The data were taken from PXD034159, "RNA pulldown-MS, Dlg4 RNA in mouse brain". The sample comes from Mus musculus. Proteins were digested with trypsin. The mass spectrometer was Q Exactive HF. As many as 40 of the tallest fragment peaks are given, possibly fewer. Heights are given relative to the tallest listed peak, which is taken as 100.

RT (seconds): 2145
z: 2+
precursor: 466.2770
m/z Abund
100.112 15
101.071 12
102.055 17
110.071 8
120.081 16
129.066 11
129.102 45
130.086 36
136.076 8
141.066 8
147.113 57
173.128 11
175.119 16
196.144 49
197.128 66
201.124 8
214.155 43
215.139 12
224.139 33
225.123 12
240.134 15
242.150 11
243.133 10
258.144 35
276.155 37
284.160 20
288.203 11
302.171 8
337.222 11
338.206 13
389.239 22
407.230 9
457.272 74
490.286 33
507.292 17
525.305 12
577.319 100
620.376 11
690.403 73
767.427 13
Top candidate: QLLSTLEK (prob. 99%)
Calculated monoisotopic mass: 930.5386 Da
Precursor mass error: +0.9 ppm
Cleavages seen: 6 of 7
Protein match: Myosin-14 (Myh14, Q6URW6)
Residues: 1462-1469
Labelled peaks: 101.071 -> a1+, 102.055 -> E immonium, 129.102 -> y1-H2O+, 130.086 -> y1-NH3+, 147.113 -> y1+, 173.128 -> int. LS-CO, 197.128 -> int. TL-H2O, 201.124 -> int. LS, 214.155 -> a2+, 215.139 -> int. TL, 224.139 -> b2-H2O+, 225.123 -> b2-NH3+, 242.150 -> b2+, 243.133 -> int. LE, 258.144 -> y2-H2O+, 276.155 -> y2+, 284.160 -> int. LST-H2O, 302.171 -> int. LST, 337.222 -> b3-H2O+, 338.206 -> b3-NH3+, 389.239 -> y3+, 457.272 -> parent-H2O++, 490.286 -> y4+, 525.305 -> b5-H2O+, 577.319 -> y5+, 690.403 -> y6+, 767.427 -> b7-H2O+